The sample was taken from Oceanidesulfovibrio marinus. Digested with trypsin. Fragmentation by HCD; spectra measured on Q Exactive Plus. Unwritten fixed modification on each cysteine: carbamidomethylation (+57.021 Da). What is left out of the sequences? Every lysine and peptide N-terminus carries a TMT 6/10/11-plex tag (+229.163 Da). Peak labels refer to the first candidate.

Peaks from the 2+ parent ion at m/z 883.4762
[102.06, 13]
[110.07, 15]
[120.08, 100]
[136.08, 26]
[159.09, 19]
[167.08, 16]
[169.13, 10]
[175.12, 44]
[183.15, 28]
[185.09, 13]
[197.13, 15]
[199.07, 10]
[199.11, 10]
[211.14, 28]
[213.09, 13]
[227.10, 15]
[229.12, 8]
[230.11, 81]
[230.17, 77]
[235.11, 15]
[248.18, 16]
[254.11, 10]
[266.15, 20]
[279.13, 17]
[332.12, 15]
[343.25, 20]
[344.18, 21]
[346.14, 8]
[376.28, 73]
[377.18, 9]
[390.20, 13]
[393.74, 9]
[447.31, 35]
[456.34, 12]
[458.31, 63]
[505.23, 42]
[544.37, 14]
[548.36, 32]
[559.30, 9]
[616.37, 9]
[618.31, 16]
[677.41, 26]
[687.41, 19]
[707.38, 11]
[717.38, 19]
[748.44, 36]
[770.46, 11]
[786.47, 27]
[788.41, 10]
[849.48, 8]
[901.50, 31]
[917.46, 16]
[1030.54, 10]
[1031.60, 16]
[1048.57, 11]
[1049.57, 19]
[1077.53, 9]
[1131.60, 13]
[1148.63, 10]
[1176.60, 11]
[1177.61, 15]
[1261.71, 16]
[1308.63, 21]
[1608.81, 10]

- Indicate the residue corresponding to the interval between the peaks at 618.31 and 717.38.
  The interval measures 99.07 and matches valine (V), residue mass 99.07.

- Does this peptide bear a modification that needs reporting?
  No reportable modification.

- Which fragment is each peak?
  - immonium E, 102.06
- immonium Y, 136.08
- y1, 175.12
- whole tag, 230.17
- b1, 390.20
- y4, 458.31
- b2, 505.23
- b3, 618.31
- b4, 717.38
- b5, 788.41
- y7, 849.48
- b6, 917.46
- b7, 1030.54
- y9, 1049.57
- y10-NH3, 1131.60
- y10, 1148.63
- y11, 1261.71
- b9, 1308.63

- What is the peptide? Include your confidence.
  CDLVAEIYDVAIR
Confidence: confident, 99%
Not ruled out: none